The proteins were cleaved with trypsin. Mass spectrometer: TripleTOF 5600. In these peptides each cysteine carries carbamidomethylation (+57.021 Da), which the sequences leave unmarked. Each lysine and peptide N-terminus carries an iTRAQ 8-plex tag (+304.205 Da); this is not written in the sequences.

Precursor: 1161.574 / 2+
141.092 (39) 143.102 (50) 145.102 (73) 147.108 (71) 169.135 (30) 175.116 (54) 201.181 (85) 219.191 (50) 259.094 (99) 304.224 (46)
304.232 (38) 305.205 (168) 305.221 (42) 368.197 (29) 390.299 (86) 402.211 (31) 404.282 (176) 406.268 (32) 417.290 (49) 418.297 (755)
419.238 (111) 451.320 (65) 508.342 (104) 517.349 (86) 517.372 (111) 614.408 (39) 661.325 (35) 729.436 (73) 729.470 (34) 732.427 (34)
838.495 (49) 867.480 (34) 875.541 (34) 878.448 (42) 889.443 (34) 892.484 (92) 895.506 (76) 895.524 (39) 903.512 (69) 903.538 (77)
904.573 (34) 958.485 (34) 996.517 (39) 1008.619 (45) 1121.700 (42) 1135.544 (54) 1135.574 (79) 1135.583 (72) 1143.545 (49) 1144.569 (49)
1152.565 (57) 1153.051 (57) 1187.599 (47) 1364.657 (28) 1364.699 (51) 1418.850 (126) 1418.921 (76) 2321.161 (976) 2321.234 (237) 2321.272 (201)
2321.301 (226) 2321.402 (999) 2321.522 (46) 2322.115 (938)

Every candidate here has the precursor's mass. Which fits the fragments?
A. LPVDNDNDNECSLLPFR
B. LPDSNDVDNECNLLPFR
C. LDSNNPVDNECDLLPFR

A, that is, LPVDNDNDNECSLLPFR.

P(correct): 99%
Fragment matches: y1 at 175.116; a1 at 390.299; y3-NH3 at 402.211; b1 at 418.297; y3 at 419.238; b3 at 614.408; b4 at 729.436; y6 at 732.427; y7 at 892.484; y9 at 1135.544; p-H2O++ at 1152.565; p-NH3++ at 1153.051; b8 at 1187.599; p at 2322.115